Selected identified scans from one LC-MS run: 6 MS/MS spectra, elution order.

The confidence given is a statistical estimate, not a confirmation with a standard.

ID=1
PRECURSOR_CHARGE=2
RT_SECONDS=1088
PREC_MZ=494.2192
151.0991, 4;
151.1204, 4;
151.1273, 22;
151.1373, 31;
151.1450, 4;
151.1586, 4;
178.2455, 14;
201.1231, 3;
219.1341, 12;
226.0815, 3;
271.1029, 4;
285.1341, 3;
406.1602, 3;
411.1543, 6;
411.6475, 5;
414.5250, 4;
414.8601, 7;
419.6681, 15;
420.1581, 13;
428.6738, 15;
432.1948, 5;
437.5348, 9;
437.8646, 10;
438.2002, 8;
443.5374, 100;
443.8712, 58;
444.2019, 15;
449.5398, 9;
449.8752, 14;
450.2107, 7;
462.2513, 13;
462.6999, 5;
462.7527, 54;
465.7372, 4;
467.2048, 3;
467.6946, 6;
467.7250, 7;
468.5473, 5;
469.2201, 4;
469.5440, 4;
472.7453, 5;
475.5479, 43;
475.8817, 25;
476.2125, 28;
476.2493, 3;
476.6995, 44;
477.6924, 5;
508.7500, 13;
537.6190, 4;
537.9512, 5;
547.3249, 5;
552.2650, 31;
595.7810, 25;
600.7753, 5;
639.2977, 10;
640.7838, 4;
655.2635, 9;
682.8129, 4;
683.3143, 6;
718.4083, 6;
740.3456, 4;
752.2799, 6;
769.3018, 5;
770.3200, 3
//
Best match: QHGNSMNSL [fairly confident]
Matched intensity: 10%; Order not shown by the fragments: Q1-M6
Peak identities: y2 at 219.1341; b6 at 655.2635; b7 at 769.3018; b8++ at 428.6738; y2-H2O at 201.1231; b4-NH3 at 420.1581; b7-NH3 at 752.2799; b8-H2O++ at 419.6681

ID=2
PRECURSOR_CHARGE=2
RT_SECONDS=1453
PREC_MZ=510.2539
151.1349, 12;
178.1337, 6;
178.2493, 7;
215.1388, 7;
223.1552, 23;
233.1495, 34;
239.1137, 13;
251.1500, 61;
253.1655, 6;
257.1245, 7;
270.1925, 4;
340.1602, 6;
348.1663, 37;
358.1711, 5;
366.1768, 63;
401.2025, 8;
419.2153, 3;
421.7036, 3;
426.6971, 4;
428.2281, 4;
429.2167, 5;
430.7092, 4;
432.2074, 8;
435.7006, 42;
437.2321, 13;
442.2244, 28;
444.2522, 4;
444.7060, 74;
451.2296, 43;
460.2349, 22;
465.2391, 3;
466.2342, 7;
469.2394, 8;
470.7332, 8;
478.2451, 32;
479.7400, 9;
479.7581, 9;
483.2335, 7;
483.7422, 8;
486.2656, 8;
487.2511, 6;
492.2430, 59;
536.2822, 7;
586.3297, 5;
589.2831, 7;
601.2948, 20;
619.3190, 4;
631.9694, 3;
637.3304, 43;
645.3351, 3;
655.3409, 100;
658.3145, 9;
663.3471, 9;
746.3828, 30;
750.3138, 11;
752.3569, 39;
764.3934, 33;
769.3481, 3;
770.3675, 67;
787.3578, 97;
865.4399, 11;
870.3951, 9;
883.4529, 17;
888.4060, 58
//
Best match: IRSEDGETL [confident]
Matched intensity: 31%; Order not shown by the fragments: I1-R2, S3-E4
Peak identities: y2 at 233.1495; y4 at 419.2153; y7 at 750.3138; b2 at 270.1925; b4 at 486.2656; b5 at 601.2948; b6 at 658.3145; b7 at 787.3578; b8 at 888.4060; b8++ at 444.7060; y2-H2O at 215.1388; y4-H2O at 401.2025; b2-NH3 at 253.1655; b4-NH3 at 469.2394; b7-H2O at 769.3481; b8-H2O at 870.3951; b8-H2O++ at 435.7006
Likely also present: HLDPSLTHT, charge 2, m/z 510.76; its peaks: b2 at 251.1500; y2 at 257.1245; y3 at 358.1711; b3 at 366.1768; y6 at 655.3409; b6 at 663.3471; b7 at 764.3934; y7 at 770.3675; y8 at 883.4529

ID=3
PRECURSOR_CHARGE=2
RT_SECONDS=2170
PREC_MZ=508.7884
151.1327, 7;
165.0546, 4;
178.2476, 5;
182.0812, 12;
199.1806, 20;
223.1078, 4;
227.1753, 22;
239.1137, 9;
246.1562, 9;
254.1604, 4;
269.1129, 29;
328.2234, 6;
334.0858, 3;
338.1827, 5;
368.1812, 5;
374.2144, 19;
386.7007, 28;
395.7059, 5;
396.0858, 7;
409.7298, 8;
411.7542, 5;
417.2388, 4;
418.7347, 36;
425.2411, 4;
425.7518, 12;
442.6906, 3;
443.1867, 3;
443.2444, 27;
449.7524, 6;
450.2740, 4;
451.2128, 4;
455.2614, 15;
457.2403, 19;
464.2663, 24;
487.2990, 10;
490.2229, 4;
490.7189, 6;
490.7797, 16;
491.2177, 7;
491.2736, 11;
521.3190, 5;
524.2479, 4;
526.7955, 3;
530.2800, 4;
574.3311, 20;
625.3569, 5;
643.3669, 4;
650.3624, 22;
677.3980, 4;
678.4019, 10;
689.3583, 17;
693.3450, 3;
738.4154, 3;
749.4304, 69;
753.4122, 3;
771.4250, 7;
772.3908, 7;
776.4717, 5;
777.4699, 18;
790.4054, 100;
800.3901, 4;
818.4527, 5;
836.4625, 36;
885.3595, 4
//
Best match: ILTDSIQRA [confident]
Matched intensity: 41%; Order not shown by the fragments: none
Peak identities: y2 at 246.1562; y3 at 374.2144; y4 at 487.2990; y5 at 574.3311; y6 at 689.3583; y7 at 790.4054; y7++ at 395.7059; b2 at 227.1753; b3 at 328.2234; b5 at 530.2800; b6 at 643.3669; b7 at 771.4250; b8++ at 464.2663; y7-H2O at 772.3908; y7-H2O++ at 386.7007; b4-H2O at 425.2411; b6-H2O at 625.3569; b7-H2O at 753.4122; b8-H2O++ at 455.2614; a2 at 199.1806
Likely also present: RPAPVEVSY, charge 2, m/z 509.27; its peaks: y1 at 182.0812; b2 at 254.1604; y2 at 269.1129; y3 at 368.1812; b5 at 521.3190; b6 at 650.3624; y6 at 693.3450; b7 at 749.4304; b8 at 836.4625

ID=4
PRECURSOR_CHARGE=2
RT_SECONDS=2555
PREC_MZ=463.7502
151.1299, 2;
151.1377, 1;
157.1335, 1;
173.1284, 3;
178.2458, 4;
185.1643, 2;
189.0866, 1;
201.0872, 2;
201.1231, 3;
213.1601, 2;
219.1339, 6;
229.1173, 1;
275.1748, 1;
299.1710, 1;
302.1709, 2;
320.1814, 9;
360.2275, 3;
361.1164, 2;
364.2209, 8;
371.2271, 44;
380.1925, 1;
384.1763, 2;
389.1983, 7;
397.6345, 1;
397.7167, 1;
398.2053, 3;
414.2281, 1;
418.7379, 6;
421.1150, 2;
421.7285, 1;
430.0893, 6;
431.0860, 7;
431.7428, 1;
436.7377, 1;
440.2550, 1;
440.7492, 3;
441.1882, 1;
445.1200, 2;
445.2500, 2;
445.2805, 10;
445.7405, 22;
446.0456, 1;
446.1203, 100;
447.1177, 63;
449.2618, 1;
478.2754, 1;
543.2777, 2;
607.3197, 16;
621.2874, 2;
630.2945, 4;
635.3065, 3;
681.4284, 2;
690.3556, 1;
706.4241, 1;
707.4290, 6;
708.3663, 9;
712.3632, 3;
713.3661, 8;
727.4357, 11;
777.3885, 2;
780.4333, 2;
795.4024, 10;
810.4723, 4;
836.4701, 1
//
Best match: AHLDAVTSL [fairly confident]
Matched intensity: 16%; Order not shown by the fragments: A1-V6
Peak identities: y2 at 219.1339; y3 at 320.1814; b6 at 607.3197; b7 at 708.3663; b8 at 795.4024; b8++ at 398.2053; y2-H2O at 201.1231; y3-H2O at 302.1709; b7-H2O at 690.3556; b8-H2O at 777.3885; b8-H2O++ at 389.1983

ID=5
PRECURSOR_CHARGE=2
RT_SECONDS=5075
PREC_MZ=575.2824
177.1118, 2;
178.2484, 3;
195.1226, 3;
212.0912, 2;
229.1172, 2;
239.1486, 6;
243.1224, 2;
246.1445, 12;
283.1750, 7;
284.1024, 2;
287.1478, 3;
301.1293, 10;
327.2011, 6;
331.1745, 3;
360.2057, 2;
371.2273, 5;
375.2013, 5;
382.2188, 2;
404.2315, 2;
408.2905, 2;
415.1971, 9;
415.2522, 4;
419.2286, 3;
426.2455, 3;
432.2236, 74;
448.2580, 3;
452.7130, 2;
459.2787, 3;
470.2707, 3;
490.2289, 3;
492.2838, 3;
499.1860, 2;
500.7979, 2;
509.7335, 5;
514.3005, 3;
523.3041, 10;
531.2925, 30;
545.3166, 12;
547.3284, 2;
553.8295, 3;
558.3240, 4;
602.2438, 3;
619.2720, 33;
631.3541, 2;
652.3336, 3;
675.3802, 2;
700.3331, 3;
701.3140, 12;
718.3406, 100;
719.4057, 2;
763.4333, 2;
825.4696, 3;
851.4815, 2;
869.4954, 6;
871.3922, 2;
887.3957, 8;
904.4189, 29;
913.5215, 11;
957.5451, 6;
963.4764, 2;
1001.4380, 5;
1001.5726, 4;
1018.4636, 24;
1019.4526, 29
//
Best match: FLNDEVWNL [confident]
Matched intensity: 65%; Order not shown by the fragments: F1-N3
Peak identities: y2 at 246.1445; y3 at 432.2236; y4 at 531.2925; b3 at 375.2013; b4 at 490.2289; b5 at 619.2720; b6 at 718.3406; b7 at 904.4189; b8 at 1018.4636; y2-NH3 at 229.1172; y3-NH3 at 415.1971; y7-H2O at 871.3922; b5-NH3 at 602.2438; b6-H2O at 700.3331; b6-NH3 at 701.3140; b7-NH3 at 887.3957; b8-NH3 at 1001.4380; internal-WN at 301.1293

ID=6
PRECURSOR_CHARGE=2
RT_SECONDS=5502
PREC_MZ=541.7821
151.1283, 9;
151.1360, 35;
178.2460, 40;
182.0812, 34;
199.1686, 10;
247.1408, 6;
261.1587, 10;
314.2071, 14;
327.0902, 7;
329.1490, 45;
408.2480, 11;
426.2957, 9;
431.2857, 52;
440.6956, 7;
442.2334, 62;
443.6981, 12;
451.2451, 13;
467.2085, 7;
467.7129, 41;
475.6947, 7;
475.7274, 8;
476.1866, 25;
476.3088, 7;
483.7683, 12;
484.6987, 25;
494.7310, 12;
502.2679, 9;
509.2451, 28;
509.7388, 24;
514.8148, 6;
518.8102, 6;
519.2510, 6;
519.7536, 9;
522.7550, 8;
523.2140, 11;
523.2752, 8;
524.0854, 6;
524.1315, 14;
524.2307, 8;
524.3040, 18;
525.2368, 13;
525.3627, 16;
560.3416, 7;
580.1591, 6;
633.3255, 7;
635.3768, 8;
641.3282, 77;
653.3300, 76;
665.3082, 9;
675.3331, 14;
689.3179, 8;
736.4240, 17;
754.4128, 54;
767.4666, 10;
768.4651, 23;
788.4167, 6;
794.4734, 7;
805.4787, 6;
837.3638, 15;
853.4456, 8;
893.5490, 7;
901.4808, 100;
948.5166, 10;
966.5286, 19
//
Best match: FPPDAILFY [fairly confident]
Matched intensity: 31%; Order not shown by the fragments: F1-I6
Peak identities: y1 at 182.0812; y2 at 329.1490; y3 at 442.2334; b6 at 641.3282; b7 at 754.4128; b8 at 901.4808

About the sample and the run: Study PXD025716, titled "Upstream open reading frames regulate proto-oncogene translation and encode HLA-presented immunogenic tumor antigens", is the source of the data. Derived from Homo sapiens. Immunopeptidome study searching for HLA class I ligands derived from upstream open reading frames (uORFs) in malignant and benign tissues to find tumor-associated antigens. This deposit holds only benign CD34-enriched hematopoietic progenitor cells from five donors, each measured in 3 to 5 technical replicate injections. Sample details: material: CD34-enriched hematopoietic progenitor cells from mobilized blood; clinical group: benign (no hematological malignancy); extract: HLA class I peptides (W6/32 immunoaffinity); method: nano-LC-MS/MS, Orbitrap Fusion Lumos, CID, positive. Undigested sample; no protease applied. The fragmentation method was CID.